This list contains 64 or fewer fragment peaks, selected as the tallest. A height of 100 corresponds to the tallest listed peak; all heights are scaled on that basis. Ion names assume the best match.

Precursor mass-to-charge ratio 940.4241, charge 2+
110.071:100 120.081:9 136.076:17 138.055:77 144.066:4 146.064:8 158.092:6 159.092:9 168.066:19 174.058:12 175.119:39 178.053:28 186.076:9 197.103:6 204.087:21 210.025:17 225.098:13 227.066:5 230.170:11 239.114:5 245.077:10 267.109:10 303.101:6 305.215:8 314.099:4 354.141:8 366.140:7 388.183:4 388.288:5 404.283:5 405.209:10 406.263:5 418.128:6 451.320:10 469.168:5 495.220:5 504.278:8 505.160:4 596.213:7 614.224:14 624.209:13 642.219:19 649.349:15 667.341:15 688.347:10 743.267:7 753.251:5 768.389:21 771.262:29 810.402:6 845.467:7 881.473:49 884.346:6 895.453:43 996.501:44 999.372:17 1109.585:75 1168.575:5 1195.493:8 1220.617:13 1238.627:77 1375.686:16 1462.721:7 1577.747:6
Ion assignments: 175.119 -> y1 +R | 405.209 -> y3 +TE | 504.278 -> y4 +V | 667.341 -> y5 +Y | 768.389 -> y6 +T | 881.473 -> y7 +L | 996.501 -> y8 +D | 1109.585 -> y9 +L | 1238.627 -> y10 +E | 1375.686 -> y11 +H | 688.347 -> y11++ | 1462.721 -> y12 +S | 1577.747 -> y13 +D | 174.058 -> b1 +[Acetyl]-M | 303.101 -> b2 +E | 418.128 -> b3 +D | 505.160 -> b4 +S | 642.219 -> b5 +H | 771.262 -> b6 +E | 884.346 -> b7 +L | 999.372 -> b8 +D | 158.092 -> y1-NH3 | 388.183 -> y3-NH3 | 1220.617 -> y10-H2O | 624.209 -> b5-H2O | 753.251 -> b6-H2O | 1195.493 -> b10-H2O | 146.064 -> a1 | 614.224 -> a5 | 743.267 -> a6 | 197.103 -> int SH-CO | 225.098 -> int SH | 227.066 -> int ED-H2O | 239.114 -> int HE-CO | 245.077 -> int ED | 267.109 -> int HE | 354.141 -> int SHE | 469.168 -> int EDSH | 495.220 -> int HELD | 110.071 -> Imm-H | 136.076 -> Imm-Y
Call: [Acetyl]-MEDSHELDLTYVTER (confidence 99%)
Formula: C79H122N20O31S
Theoretical neutral mass: 1878.8306 Da
Intensity explained: 69%
Cleavages seen: 13 of 14
From protein: Tensin-3 (Tns3, Q5SSZ5)

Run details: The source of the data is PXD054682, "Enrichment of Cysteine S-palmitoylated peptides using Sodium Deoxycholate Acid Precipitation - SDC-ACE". Species in the dataset: Acyrthosiphon pisum and Mus musculus. Proteolytic enzyme: trypsin. Fragmentation technique: HCD.